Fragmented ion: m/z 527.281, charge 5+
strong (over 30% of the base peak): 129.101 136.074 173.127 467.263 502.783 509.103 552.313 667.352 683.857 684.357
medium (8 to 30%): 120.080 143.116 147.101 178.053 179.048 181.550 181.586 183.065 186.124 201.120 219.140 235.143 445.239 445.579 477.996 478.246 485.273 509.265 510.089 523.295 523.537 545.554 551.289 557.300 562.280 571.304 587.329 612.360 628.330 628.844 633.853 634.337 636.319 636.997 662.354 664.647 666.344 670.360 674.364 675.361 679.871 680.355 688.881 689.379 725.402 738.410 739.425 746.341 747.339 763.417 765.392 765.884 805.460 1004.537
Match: GKTTYEKYLGPQYVAGITNLKKC[Carbamidomethyl]
How sure: 0.90
Not ruled out: none in contention
PTMs: carbamidomethylation on C23
Molecular formula: C119H190N30O35S
Theoretical neutral mass: 2631.3731 Da
Matched intensity: 39%
Cleavages seen: 10 of 22
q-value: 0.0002
Order not shown by the fragments: G1-K2, T3-Y5, E6-G10, P11-Q12, G16-I17, N19-K22
Labelled peaks: y9(2+) 502.783, imm Y 136.074, y8(2+) 467.263, b12(2+)+i 684.357, b12(2+) 683.857, y10(2+) 552.313, y6 763.417, b13(2+) 765.392, b10(2+) 571.304, y11(2+) 633.853, y12-18(2+)+i 689.379, y12-18(2+) 688.881, y5 662.354, b2 186.124, y9 1004.537, b5 551.289, y1 179.048

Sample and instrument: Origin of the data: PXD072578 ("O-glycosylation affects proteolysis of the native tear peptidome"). This one is from Homo sapiens. Experimental condition: material: tear fluid; extract: endogenous peptides (10 kDa filtrate). Note that the peptides were measured with no protease digestion. Instrument: Orbitrap Eclipse (fragmentation by HCD).